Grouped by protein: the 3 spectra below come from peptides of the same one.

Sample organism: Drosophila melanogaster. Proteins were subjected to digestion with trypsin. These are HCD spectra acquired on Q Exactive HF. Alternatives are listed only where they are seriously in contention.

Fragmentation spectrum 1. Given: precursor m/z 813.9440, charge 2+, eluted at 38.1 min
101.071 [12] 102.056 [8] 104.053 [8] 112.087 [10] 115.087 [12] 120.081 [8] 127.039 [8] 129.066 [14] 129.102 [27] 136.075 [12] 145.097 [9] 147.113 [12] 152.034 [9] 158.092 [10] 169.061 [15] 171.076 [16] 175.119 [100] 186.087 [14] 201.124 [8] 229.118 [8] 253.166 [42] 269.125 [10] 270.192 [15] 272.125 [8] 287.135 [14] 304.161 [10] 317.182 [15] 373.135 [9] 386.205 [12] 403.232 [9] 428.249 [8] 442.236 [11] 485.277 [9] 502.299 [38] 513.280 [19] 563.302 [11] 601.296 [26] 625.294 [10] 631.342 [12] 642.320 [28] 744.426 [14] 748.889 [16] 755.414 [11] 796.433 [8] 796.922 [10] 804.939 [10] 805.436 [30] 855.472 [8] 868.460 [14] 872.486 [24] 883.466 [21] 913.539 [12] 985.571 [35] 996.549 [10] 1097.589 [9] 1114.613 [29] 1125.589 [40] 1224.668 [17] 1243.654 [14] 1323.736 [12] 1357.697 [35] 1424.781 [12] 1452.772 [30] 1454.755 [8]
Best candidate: IRNEEIQIEVVER
Certainty: 0.99
Peak labels: immonium Q = 101.071, immonium E = 102.056, immonium R-NH3 = 112.087, y1-NH3 = 158.092, y1 = 175.119, EV-CO internal = 201.124, EV internal = 229.118, b2-NH3 = 253.166, b2 = 270.192, y2-NH3 = 287.135, y2 = 304.161, NEE internal = 373.135, y3-NH3 = 386.205, y3 = 403.232, b7++ = 442.236, y4-NH3 = 485.277, y4 = 502.299, b4 = 513.280, b9++ = 563.302, b5-NH3 = 625.294, y5 = 631.342, b5 = 642.320, y6 = 744.426, y12-NH3++ = 748.889, b6 = 755.414, p-H2O++ = 804.939, p-NH3++ = 805.436, a7 = 855.472, y7 = 872.486, b7 = 883.466, y8 = 985.571, b8 = 996.549, y9-NH3 = 1097.589, y9 = 1114.613, b9 = 1125.589, b10 = 1224.668, y10 = 1243.654, b11 = 1323.736, y11 = 1357.697, a12 = 1424.781, b12 = 1452.772

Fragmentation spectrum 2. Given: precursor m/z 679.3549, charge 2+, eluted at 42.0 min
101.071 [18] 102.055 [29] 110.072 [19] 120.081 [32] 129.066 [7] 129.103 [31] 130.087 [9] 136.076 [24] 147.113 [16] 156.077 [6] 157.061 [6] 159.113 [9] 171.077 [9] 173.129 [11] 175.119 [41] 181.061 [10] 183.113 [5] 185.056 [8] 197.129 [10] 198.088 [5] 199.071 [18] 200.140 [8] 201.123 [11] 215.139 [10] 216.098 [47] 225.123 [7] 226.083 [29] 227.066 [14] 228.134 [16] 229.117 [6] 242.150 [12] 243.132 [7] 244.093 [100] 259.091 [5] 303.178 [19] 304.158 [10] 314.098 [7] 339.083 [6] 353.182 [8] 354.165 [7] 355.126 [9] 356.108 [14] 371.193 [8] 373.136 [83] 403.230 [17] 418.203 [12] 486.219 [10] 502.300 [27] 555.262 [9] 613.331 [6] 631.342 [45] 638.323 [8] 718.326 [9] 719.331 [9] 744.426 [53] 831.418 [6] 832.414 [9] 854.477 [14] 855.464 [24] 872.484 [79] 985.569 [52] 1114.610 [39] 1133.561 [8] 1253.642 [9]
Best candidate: NEEIQIEVVER
Certainty: 0.99
Peak labels: immonium Q = 101.071, immonium E = 102.055, y1 = 175.119, EV-CO internal = 201.123, EI-CO internal = 215.139, a2 = 216.098, EI-H2O internal = 225.123, b2-H2O = 226.083, b2-NH3 = 227.066, EV internal = 229.117, IQ internal = 242.150, EI internal = 243.132, b2 = 244.093, EE internal = 259.091, EIQ-H2O internal = 353.182, b3-H2O = 355.126, b3-NH3 = 356.108, EIQ internal = 371.193, b3 = 373.136, y3 = 403.230, b4 = 486.219, y4 = 502.300, y5-H2O = 613.331, y5 = 631.342, y6 = 744.426, y7-H2O = 854.477, y7-NH3 = 855.464, y7 = 872.484, y8 = 985.569, y9 = 1114.610

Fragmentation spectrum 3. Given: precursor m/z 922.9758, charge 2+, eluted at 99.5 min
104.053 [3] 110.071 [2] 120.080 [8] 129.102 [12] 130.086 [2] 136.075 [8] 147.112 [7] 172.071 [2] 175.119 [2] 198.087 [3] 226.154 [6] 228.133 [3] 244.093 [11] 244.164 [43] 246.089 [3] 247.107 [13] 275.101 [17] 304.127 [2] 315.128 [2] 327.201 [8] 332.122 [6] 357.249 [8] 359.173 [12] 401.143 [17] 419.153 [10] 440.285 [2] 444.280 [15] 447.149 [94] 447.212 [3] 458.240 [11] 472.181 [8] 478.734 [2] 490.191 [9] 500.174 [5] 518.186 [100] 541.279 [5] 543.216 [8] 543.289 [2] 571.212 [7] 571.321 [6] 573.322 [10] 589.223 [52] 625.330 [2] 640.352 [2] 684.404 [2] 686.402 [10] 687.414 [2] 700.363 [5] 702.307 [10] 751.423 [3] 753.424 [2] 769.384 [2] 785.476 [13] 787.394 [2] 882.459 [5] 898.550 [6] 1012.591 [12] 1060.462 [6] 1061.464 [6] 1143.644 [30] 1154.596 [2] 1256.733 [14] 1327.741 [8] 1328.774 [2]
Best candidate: (pyro)-QYGDAAIMNIVLESLPK
Certainty: 0.99
Peak labels: immonium M = 104.053, y1-H2O = 129.102, y1-NH3 = 130.086, immonium Y = 136.075, y1 = 147.112, y2-H2O = 226.154, NI internal = 228.133, GDA internal = 244.093, y2 = 244.164, MN internal = 246.089, a2 = 247.107, b2 = 275.101, a3 = 304.127, GDAA internal = 315.128, NIV internal = 327.201, b3 = 332.122, y3 = 357.249, IMN internal = 359.173, a4 = 419.153, NIVL internal = 440.285, y4 = 444.280, b4 = 447.149, MNIV internal = 458.240, a5 = 490.191, b5-H2O = 500.174, b5 = 518.186, b6-H2O = 571.212, y5 = 573.322, b6 = 589.223, y6 = 686.402, b7 = 702.307, y7 = 785.476, y8 = 898.550, y9 = 1012.591, b10 = 1060.462, b10 isotope = 1061.464, y10 = 1143.644, y11 = 1256.733

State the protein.
Flotillin-2 (Flo2, O61492).

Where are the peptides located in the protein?
IRNEEIQIEVVER (265-277), NEEIQIEVVER (267-277), QYGDAAIMNIVLESLPK (363-379).

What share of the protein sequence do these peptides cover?
Out of 438 residues, 30; that is 7%.